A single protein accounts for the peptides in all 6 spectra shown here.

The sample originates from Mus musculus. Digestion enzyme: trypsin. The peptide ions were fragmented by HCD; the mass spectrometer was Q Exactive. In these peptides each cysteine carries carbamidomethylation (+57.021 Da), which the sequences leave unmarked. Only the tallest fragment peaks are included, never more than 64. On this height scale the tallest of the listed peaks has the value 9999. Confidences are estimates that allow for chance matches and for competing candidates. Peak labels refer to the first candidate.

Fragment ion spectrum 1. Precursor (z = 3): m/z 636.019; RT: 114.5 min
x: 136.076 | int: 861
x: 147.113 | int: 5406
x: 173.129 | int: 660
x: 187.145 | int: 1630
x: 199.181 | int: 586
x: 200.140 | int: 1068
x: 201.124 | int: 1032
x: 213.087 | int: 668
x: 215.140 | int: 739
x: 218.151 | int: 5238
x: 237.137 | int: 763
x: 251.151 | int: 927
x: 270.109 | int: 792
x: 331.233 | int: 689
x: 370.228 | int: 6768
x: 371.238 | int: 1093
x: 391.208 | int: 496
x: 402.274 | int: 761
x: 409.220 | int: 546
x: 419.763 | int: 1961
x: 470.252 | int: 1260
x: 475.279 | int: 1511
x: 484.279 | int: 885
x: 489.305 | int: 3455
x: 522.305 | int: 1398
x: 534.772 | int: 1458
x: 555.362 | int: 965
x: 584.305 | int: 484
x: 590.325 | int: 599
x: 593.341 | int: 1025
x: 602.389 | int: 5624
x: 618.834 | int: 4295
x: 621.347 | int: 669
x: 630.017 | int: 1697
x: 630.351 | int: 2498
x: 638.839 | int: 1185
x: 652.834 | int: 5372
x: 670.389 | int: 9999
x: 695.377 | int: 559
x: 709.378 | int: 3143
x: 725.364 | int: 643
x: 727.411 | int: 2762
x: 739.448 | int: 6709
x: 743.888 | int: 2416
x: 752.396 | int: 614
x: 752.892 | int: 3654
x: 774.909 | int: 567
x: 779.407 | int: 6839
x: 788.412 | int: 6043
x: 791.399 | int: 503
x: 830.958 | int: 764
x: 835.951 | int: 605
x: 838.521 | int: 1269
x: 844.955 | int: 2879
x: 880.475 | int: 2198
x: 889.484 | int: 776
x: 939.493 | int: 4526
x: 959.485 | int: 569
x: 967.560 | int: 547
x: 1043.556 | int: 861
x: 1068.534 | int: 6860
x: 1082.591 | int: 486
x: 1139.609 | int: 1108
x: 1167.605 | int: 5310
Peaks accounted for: 147.113 is y1; 187.145 is a2; 200.140 is y2-H2O; 201.124 is y2-NH3; 213.087 is int. PD; 215.140 is b2; 218.151 is y2; 237.137 is int. VH; 251.151 is int. HL; 270.109 is int. DGP; 331.233 is y3; 370.228 is y7²⁺; 371.238 is b3; 402.274 is y4; 409.220 is int. HLSA; 419.763 is y8²⁺; 470.252 is b9²⁺; 475.279 is y9-H2O²⁺; 484.279 is y9²⁺; 489.305 is y5; 534.772 is b10²⁺; 555.362 is b5; 584.305 is b11²⁺; 590.325 is y11²⁺; 602.389 is y6; 618.834 is y12²⁺; 630.017 is precursor-H2O³⁺; 630.351 is precursor-H2O³⁺ M+1; 652.834 is b12²⁺; 670.389 is b6; 709.378 is b13²⁺; 727.411 is b7; 739.448 is y7; 743.888 is b14-H2O²⁺; 752.892 is b14²⁺; 779.407 is b15-H2O²⁺; 788.412 is b15²⁺; 835.951 is b16-H2O²⁺; 838.521 is y8; 844.955 is b16²⁺; 880.475 is b17²⁺; 939.493 is b9; 967.560 is y9; 1068.534 is b10; 1082.591 is y10; 1139.609 is a11; 1167.605 is b11
Likeliest peptide: TLRLADGPDEVHLSAIAK - 0.99

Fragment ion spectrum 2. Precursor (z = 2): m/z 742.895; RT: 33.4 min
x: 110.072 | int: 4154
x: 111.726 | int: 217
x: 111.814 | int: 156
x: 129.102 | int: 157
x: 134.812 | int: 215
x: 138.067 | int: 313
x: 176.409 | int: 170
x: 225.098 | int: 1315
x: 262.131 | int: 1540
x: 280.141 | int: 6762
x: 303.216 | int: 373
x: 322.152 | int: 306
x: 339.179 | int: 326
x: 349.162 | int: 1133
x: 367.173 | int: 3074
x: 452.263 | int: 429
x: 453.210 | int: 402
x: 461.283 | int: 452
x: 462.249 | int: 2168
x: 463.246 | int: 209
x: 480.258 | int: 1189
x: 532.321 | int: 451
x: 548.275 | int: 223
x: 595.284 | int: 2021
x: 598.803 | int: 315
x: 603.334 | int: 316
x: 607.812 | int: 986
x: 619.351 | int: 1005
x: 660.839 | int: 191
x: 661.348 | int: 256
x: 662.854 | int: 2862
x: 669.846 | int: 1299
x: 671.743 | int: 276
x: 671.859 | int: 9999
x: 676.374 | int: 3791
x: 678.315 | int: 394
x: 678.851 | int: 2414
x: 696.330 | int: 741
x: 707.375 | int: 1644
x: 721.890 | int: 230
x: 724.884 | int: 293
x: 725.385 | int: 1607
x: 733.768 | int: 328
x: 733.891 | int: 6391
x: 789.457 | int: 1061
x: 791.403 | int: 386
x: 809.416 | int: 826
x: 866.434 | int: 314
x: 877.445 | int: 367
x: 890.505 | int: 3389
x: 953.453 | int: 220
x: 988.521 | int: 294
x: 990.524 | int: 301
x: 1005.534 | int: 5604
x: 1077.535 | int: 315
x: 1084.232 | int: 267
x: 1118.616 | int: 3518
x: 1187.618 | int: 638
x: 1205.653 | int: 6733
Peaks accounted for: 110.072 is immonium H; 129.102 is y1-H2O; 225.098 is int. HS; 262.131 is b3-H2O; 280.141 is b3; 303.216 is y2; 339.179 is a4; 349.162 is b4-H2O; 367.173 is b4; 452.263 is a5; 453.210 is int. HSID; 461.283 is y4; 462.249 is b5-H2O; 480.258 is b5; 532.321 is y5; 595.284 is b6; 603.334 is y12²⁺; 619.351 is y6; 660.839 is b14-H2O²⁺; 662.854 is y13-H2O²⁺; 669.846 is b14²⁺; 671.859 is y13²⁺; 676.374 is y7; 678.315 is b7-H2O; 696.330 is b7; 707.375 is y14²⁺; 733.891 is precursor-H2O²⁺; 789.457 is y8; 791.403 is b8-H2O; 809.416 is b8; 866.434 is b9; 890.505 is y9; 988.521 is y10-NH3; 1005.534 is y10; 1118.616 is y11; 1205.653 is y12
Likeliest peptide: AAHSIDTLGSASARK - 0.99

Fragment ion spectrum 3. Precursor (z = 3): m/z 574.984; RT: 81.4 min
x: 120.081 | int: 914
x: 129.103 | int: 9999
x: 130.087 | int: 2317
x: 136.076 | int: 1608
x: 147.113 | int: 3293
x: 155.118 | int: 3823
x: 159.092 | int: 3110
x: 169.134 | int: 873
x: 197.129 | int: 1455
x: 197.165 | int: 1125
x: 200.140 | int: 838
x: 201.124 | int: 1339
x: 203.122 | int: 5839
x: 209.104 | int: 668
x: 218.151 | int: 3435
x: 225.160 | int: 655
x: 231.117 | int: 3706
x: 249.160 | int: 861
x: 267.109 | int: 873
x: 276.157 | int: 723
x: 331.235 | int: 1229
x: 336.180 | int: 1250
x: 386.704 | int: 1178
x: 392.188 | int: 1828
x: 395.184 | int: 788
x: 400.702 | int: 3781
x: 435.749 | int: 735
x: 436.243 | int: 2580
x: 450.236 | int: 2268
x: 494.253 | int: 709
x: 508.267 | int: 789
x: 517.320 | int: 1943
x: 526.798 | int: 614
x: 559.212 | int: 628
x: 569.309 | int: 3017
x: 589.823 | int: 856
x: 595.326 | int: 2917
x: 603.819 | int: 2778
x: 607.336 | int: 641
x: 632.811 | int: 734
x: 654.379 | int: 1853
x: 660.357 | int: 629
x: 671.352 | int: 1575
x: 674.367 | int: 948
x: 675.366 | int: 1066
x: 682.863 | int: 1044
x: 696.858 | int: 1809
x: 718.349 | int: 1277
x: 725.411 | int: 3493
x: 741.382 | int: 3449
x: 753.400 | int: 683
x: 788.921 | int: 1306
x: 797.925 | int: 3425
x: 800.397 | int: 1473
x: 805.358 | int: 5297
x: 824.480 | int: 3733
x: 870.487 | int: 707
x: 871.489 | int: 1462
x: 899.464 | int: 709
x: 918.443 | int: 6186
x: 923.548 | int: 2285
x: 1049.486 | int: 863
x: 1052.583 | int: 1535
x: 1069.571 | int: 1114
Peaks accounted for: 129.103 is y1-H2O; 130.087 is y1-NH3; 136.076 is immonium Y; 147.113 is y1; 159.092 is immonium W; 200.140 is y2-H2O; 201.124 is y2-NH3; 209.104 is int. AH; 218.151 is y2; 225.160 is b2-NH3; 267.109 is int. EH; 331.235 is y3; 336.180 is b5²⁺; 392.188 is b6-NH3²⁺; 395.184 is int. AHW; 400.702 is b6²⁺; 450.236 is b7²⁺; 494.253 is int. VAHW; 508.267 is int. AHWI; 517.320 is y4; 526.798 is y9²⁺; 559.212 is int. YEHE; 569.309 is precursor-NH3³⁺; 595.326 is y10²⁺; 603.819 is b10²⁺; 654.379 is y5; 671.352 is b5; 696.858 is b11²⁺; 725.411 is y6; 741.382 is y12²⁺; 753.400 is b12²⁺; 788.921 is b13²⁺; 797.925 is y13²⁺; 800.397 is b6; 824.480 is y7; 899.464 is b7; 923.548 is y8; 1052.583 is y9; 1069.571 is b9
Likeliest peptide: KLYEHEVVAHWIAK - 0.99

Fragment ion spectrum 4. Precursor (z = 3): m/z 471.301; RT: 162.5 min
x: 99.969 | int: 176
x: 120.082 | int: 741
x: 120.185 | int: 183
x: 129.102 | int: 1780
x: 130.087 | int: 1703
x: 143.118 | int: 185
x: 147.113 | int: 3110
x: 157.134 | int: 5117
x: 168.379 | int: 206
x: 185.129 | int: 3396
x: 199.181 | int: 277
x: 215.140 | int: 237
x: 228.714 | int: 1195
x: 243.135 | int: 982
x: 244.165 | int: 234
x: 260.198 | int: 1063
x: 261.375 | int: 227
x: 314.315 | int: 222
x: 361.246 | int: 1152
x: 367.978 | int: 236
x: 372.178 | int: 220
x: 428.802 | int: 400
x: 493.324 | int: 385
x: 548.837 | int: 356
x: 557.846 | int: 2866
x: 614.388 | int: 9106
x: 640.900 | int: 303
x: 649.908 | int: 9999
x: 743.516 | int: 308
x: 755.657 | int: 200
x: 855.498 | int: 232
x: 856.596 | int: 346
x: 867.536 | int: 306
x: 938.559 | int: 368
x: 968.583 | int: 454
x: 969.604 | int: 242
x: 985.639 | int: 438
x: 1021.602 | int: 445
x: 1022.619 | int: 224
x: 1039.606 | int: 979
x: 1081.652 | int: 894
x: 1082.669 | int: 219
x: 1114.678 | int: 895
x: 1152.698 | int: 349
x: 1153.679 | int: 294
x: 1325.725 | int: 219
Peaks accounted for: 129.102 is y1-H2O; 130.087 is y1-NH3; 147.113 is y1; 157.134 is a2; 185.129 is b2; 215.140 is int. LT; 243.135 is int. IE; 260.198 is y2; 361.246 is y3; 372.178 is int. IEE; 428.802 is y7²⁺; 493.324 is y8²⁺; 548.837 is y9-H2O²⁺; 557.846 is y9²⁺; 614.388 is y10²⁺; 640.900 is y11-H2O²⁺; 649.908 is y11²⁺; 743.516 is y6; 856.596 is y7; 985.639 is y8; 1114.678 is y9; 1152.698 is b10
Likeliest peptide: IAIEEIRLLTLK - 0.99

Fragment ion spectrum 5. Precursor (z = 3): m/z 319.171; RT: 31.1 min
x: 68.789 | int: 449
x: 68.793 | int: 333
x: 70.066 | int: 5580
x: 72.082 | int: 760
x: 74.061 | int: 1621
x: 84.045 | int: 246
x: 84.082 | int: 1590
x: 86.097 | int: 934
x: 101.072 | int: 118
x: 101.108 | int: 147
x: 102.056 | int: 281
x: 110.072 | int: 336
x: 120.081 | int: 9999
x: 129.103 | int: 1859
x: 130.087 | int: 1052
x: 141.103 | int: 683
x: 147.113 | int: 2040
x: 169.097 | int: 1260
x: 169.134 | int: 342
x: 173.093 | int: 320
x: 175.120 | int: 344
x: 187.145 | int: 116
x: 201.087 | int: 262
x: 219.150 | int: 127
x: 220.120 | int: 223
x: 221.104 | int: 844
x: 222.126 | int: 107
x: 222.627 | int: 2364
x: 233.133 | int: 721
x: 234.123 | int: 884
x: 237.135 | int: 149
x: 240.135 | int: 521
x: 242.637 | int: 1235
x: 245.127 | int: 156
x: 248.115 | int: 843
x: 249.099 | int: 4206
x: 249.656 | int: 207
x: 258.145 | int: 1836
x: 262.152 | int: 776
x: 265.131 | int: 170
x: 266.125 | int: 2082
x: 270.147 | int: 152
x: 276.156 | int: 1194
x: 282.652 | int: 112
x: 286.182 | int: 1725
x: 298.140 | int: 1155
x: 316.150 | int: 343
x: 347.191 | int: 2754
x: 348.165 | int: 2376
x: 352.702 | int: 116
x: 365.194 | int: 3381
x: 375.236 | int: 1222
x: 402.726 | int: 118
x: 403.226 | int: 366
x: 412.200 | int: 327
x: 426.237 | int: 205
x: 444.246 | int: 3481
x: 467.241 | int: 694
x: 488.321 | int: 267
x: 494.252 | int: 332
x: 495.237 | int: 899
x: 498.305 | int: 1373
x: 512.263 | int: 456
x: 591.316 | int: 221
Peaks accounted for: 70.066 is immonium P; 72.082 is immonium V; 74.061 is y1²⁺; 84.045 is immonium E-H2O; 84.082 is immonium K-NH3; 101.072 is a1; 101.108 is immonium K; 102.056 is immonium E; 110.072 is immonium H; 120.081 is immonium F; 129.103 is y1-H2O; 130.087 is y1-NH3; 141.103 is int. PA-CO; 147.113 is y1; 169.097 is int. PA; 173.093 is int. AE-CO; 201.087 is int. AE; 222.627 is y4²⁺; 237.135 is int. HV; 245.127 is int. FP; 248.115 is b2-H2O; 249.099 is b2-NH3; 258.145 is y2-H2O; 266.125 is b2; 276.156 is y2; 298.140 is int. PAE; 347.191 is y3; 348.165 is b3-NH3; 365.194 is b3; 426.237 is y4-H2O; 444.246 is y4; 494.252 is b4-H2O; 495.237 is b4-NH3; 512.263 is b4; 591.316 is y5
Likeliest peptide: QHVFPAEK - 0.99

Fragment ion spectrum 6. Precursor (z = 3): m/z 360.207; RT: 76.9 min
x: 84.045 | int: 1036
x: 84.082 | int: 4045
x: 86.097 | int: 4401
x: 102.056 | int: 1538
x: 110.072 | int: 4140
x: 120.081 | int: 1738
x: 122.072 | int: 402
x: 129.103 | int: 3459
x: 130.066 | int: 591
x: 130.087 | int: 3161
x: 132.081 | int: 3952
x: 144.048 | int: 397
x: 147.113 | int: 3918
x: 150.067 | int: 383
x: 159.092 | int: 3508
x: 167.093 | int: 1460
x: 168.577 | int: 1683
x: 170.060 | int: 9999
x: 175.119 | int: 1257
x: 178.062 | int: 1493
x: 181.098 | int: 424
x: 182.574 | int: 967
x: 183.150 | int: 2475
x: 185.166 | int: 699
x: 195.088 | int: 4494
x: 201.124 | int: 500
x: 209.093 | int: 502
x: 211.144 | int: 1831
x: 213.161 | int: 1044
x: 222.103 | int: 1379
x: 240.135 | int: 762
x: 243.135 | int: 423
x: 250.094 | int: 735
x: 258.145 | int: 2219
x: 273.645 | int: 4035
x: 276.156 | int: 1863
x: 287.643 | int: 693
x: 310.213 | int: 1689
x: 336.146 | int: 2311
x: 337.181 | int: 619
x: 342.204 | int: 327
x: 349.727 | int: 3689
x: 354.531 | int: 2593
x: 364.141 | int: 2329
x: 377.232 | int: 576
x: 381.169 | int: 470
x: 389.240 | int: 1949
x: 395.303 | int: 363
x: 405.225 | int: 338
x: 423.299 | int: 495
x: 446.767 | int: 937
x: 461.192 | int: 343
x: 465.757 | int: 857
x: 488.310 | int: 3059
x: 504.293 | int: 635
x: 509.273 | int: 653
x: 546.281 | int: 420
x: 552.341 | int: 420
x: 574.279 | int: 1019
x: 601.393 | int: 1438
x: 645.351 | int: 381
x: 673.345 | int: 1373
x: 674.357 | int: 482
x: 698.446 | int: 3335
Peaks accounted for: 84.045 is immonium E-H2O; 84.082 is immonium K-NH3; 86.097 is immonium L/I; 102.056 is immonium E; 110.072 is immonium H; 129.103 is y1-H2O; 130.087 is y1-NH3; 147.113 is y1; 159.092 is immonium W; 258.145 is y2-H2O; 276.156 is y2; 310.213 is int. PLV; 342.204 is int. VIE; 349.727 is y6²⁺; 354.531 is precursor-NH3³⁺; 381.169 is b3; 389.240 is y3; 405.225 is int. GHPL; 423.299 is int. PLVI; 446.767 is y8²⁺; 488.310 is y4; 552.341 is int. PLVIE; 601.393 is y5; 698.446 is y6
Likeliest peptide: WGHPLVIEK - 0.99

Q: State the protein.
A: Acyl-CoA dehydrogenase family member 11 (Acad11, Q80XL6).

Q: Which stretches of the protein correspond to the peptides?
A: QHVFPAEK (391-398), WGHPLVIEK (414-422), KLYEHEVVAHWIAK (662-675), IAIEEIRLLTLK (678-689), AAHSIDTLGSASARK (690-704), TLRLADGPDEVHLSAIAK (748-765).

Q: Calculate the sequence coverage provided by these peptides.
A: 10% coverage, from 76 of 779 residues.